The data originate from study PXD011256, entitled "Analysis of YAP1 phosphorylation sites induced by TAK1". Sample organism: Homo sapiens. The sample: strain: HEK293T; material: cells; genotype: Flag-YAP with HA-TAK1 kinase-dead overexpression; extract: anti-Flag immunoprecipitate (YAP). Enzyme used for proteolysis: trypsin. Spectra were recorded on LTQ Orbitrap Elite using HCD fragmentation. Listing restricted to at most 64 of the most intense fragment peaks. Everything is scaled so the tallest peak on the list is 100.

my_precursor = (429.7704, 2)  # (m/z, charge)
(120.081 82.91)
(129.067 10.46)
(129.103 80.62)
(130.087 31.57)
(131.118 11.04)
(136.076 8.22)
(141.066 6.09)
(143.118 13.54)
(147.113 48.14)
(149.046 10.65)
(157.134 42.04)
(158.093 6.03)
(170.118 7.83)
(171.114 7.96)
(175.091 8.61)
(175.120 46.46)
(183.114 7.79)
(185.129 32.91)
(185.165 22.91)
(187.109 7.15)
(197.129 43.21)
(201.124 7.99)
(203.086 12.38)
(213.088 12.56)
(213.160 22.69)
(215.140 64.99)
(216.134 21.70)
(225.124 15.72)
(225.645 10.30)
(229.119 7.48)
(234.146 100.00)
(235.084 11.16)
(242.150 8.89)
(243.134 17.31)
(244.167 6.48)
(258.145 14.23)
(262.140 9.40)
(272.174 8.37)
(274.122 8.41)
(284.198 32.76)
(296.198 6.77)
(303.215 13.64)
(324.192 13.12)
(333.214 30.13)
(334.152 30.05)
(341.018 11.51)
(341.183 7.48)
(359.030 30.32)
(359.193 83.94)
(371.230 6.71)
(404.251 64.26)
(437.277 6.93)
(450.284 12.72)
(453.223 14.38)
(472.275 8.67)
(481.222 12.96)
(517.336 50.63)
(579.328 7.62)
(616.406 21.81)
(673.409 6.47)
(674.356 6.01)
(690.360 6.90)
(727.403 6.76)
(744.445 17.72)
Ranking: {"ELVLAVSK": "near certain"}
Molecular formula: C39H71N9O12 | Theoretical neutral mass: 857.5222 Da | Precursor error: +4.7 ppm | Protein: Apoptosis-stimulating of p53 protein 2 (TP53BP2, Q13625) | Organism: Homo sapiens | Stretches of unproven order: E1-L2
Peaks accounted for:
234.146 y2
129.103 y1-H2O
215.140 a2
404.251 y4
517.336 y5
147.113 y1
284.198 internal VLA
130.087 y1-NH3
333.214 y3
616.406 y6
216.134 y2-H2O
243.134 b2
225.124 b2-H2O
258.145 internal AVS
324.192 b3-H2O
437.277 b4-H2O
371.230 internal LAVS